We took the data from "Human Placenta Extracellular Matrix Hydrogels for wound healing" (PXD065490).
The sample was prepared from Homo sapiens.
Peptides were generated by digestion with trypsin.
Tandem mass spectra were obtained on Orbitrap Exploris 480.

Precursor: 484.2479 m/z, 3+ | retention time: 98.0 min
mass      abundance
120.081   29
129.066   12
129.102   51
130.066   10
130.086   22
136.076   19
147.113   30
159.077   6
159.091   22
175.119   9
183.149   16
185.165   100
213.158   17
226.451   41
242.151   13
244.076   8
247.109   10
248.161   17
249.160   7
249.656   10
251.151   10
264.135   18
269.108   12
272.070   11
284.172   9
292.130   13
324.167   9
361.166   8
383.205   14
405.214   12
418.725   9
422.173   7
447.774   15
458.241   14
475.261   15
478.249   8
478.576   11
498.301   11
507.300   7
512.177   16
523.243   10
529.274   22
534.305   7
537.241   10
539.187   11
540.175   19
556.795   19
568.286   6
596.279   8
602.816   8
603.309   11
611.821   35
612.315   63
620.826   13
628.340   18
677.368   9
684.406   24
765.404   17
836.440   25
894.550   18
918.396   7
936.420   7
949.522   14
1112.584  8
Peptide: QC(cam)MHPLSVHLTK
Reliability: high, 90%
Next best: none
Modifications: carbamidomethylation on C2
Share of listed intensity explained: 27%
Bonds covered: 5 of 11
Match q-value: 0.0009
Residues the ladder does not order: Q1-H4, P5-L6, S7-V8, H9-L10
What each peak is:
147.113	y1 +K
248.161	y2 +T
498.301	y4 +HL
249.656	y4++
684.406	y6 +SV
894.550	y8 +PL
447.774	y8++
129.102	y1-H2O
130.086	y1-NH3
507.300	y9-H2O++
272.070	b2-NH3
539.187	b4-H2O
540.175	b4-NH3
537.241	b9-NH3++
478.249	p-H2O+++
478.576	p-NH3+++
324.167	internal-SVH
534.305	internal-PLSVH
Likely interfering peptide: VIQYLAHVASSHK (3+, m/z 484.94): b2 213.158, y2 284.172, y5 529.274, y6 628.340, y7 765.404, y8 836.440, y9 949.522, y10 1112.584